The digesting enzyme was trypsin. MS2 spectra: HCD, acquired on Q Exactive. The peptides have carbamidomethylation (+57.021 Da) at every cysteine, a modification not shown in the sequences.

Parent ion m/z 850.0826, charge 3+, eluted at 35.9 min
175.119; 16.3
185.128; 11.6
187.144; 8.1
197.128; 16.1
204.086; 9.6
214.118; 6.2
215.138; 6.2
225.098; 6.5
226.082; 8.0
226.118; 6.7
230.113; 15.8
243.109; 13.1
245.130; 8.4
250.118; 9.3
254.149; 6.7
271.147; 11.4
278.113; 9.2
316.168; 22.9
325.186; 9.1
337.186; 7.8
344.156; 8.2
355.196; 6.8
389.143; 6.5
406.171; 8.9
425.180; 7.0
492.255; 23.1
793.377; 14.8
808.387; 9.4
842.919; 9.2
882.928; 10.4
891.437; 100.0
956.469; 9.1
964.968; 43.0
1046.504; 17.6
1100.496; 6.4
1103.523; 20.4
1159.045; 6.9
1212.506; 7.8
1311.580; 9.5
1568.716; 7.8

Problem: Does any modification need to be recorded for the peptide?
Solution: Nope.

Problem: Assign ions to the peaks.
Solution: 175.12 is y(1) +R, 492.26 is y(4) +PGY, 808.39 is y(6) +CR, 1100.50 is y(8) +YE, 793.38 is y(13)^2+, 842.92 is y(14)^2+ +V, 891.44 is y(15)^2+ +P, 964.97 is y(16)^2+ +F, 1046.50 is y(17)^2+ +Y, 1103.52 is y(18)^2+ +N, 215.14 is b(2) +IT, 316.17 is y(5)-17^2+, 1212.51 is y(9)-17, 1311.58 is y(10)-17, 1568.72 is y(13)-17, 882.93 is y(15)-17^2+, 956.47 is y(16)-17^2+, 1159.05 is y(19)-17^2+, 197.13 is b(2)-18, 325.19 is b(3)-18, 187.14 is a(2), 230.11 is int. TQ, 243.11 is int. QN, 245.13 is int. FP, 250.12 is int. NY-28, 254.15 is int. PVG, 278.11 is int. NY, 344.16 is int. TQN, 355.20 is int. PVGT, 406.17 is int. QNY, 425.18 is int. NYF

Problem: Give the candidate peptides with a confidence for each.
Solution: {"ITQNYFPVGTVVEYECRPGYR": "almost certain"}

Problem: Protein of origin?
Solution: Complement decay-accelerating factor (CD55, P08174), residues 114 to 134.

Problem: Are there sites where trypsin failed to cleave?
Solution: None present.

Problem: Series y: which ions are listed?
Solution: y1, y4, y6, y8, y13, y14, y15, y16, y17 and y18.

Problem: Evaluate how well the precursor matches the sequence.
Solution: The calculated value is m/z 850.0812, and the resulting error is +1.7 ppm.